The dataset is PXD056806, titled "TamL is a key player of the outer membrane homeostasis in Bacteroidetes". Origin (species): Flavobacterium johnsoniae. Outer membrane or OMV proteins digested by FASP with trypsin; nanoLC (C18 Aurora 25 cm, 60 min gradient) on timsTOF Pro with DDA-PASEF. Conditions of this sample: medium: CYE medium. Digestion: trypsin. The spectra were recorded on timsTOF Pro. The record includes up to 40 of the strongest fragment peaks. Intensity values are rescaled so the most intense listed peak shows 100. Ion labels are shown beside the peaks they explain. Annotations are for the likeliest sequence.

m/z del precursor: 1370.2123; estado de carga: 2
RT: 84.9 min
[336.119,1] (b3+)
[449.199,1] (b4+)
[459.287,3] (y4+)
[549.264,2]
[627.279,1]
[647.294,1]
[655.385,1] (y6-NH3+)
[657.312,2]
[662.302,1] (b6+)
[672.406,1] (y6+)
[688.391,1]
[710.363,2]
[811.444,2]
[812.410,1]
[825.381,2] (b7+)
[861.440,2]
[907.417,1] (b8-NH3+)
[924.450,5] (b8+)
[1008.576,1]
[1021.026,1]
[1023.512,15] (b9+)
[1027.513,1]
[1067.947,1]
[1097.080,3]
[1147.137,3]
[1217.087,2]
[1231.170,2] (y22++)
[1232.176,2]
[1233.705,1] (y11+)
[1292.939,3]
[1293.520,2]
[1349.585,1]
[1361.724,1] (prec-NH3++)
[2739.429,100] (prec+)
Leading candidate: DYGLVNYVVPQEELLSFTNVIAQK - 0.90
Modifications: none | Molecular formula: C126H195N29O39 | Error: -2.4 ppm | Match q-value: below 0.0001 | Source protein: Enoyl-CoA hydratase (SAMN05444388_108114, A0A1M5REY5) | Protein's organism: Flavobacterium johnsoniae | Observed mass: 2738.410 Da